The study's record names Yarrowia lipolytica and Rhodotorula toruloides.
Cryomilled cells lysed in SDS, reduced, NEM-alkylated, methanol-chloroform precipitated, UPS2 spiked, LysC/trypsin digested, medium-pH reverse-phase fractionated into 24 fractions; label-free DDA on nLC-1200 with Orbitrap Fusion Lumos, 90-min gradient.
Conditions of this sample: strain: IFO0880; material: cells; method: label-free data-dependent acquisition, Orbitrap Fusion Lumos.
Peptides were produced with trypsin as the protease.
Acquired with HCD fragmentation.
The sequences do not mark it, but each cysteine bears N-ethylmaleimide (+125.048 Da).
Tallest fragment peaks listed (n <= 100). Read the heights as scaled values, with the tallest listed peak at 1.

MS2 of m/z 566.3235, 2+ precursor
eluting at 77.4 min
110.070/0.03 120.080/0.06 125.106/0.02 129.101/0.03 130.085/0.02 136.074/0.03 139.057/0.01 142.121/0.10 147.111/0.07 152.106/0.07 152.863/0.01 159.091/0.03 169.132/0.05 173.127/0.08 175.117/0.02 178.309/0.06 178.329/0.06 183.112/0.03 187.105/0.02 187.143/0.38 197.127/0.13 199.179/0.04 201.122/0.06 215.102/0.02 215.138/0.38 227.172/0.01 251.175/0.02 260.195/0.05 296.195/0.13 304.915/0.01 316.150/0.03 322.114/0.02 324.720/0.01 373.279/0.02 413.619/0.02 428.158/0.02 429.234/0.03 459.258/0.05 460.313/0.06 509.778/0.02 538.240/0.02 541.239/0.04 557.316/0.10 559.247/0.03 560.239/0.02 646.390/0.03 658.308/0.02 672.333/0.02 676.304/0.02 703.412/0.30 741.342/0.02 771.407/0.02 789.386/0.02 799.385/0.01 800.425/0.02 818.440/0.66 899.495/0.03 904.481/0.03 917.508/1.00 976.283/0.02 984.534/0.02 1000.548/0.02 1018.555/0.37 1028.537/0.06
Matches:
* LTVDGWSLLK: secure, 99%
Theoretical neutral mass: 1130.6336 Da
Matched intensity: 82%
Backbone bonds with an ion: 9 of 9
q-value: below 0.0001
Measured neutral mass: 1130.632 Da
Stretches of unproven order: none
Ions assigned:
y8 917.508
y7 818.440
a2 187.143
b2 215.138
y9 1018.555
y6 703.412
b2-H2O 197.127
b3-H2O 296.195
precursor-H2O²⁺ 557.316
internal TV-CO 173.127
y1 147.111
y4 460.313
internal TV 201.122
y2 260.195
y8²⁺ 459.258
internal LL-CO 199.179
y1-H2O 129.101
b4 429.234
internal TVD 316.150
y5 646.390
y8-H2O 899.495
W immonium 159.091
internal TV-H2O 183.112
y3 373.279
y1-NH3 130.085
internal VD 215.102
b6 672.333
y7-H2O 800.425
y9-H2O 1000.548
internal VD-CO 187.105
y9²⁺ 509.778
internal LL 227.172